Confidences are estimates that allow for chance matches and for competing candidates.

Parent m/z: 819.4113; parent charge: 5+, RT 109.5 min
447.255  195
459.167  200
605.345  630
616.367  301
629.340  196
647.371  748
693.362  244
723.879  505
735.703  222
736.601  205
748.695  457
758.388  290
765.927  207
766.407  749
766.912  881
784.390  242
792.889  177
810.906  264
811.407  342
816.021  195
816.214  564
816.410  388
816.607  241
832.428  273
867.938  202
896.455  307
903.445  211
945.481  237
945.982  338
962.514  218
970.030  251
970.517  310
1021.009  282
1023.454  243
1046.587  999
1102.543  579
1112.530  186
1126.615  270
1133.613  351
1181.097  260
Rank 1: MLAHLLKYDTAQGGYAGVYGQGLHTVEAGEDSITVDGKK, probability 60%
Neutral mass: 4092.020 Da
Fragment annotation: y4 = 447.255, b11²⁺ = 629.340, y6 = 647.371, b12²⁺ = 693.362, y27³⁺ = 903.445, b18²⁺ = 945.481, b18²⁺ iso1 = 945.982, y9 = 962.514, y20²⁺ = 1021.009, y21²⁺ = 1102.543

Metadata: Conditions of this sample: material: cell lysate; treatment: vehicle (DMSO); time: 4 h. Proteins were subjected to digestion with trypsin. Spectra from Orbitrap Fusion.